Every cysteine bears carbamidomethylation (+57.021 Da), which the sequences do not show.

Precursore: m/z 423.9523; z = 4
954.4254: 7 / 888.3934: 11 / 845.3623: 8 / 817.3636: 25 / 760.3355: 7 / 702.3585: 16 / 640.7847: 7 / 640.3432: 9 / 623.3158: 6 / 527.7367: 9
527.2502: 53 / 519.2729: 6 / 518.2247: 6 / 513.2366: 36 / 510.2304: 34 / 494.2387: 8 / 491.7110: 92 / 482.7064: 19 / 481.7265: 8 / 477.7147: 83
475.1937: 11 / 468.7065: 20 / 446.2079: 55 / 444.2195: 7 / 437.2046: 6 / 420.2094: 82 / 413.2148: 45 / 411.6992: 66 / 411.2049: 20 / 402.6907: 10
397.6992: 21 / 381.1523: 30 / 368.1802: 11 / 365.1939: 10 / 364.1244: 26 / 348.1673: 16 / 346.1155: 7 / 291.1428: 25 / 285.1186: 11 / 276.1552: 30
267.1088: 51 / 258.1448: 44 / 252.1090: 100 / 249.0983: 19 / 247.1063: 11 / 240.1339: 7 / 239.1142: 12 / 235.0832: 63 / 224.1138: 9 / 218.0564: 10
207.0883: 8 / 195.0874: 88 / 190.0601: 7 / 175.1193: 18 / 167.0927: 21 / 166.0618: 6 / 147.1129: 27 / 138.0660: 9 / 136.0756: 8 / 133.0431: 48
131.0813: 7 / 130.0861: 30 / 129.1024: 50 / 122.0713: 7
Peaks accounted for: 491.7110 -> b9^2; 195.0874 -> b2; 411.6992 -> b8^2; 129.1024 -> y1-H2O; 133.0431 -> imm C(cam); 413.2148 -> y3; 258.1448 -> y2-H2O; 510.2304 -> y4-NH3; 381.1523 -> int NHE; 276.1552 -> y2; 130.0861 -> y1-NH3; 147.1129 -> y1; 291.1428 -> b5^2; 167.0927 -> a2; 482.7064 -> b9-H2O^2; 368.1802 -> b7^2; 402.6907 -> b8-H2O^2; 365.1939 -> int LNH; 640.3432 -> y5; 494.2387 -> int LNHE; 444.2195 -> int GTER; 623.3158 -> y5-NH3; 518.2247 -> b10-H2O^2
Proposed sequence: HGTERPGSCALNHEK
Estimated probability: 0.99
Mods: only the fixed ones; Formula: C68H109N25O24S; Monoisotopic mass: 1691.7798 Da; Cleavages seen: 9 of 14; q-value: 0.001

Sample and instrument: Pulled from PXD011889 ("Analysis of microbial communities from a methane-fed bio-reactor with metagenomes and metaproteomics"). Sample details: organism: bioreactor microbial community (Methylocystis, Pseudoxanthomonas, Meiothermus); treatment: methane with selenate as electron acceptor. Proteins were digested with trypsin. Instrument = Q Exactive Plus; fragmentation = HCD.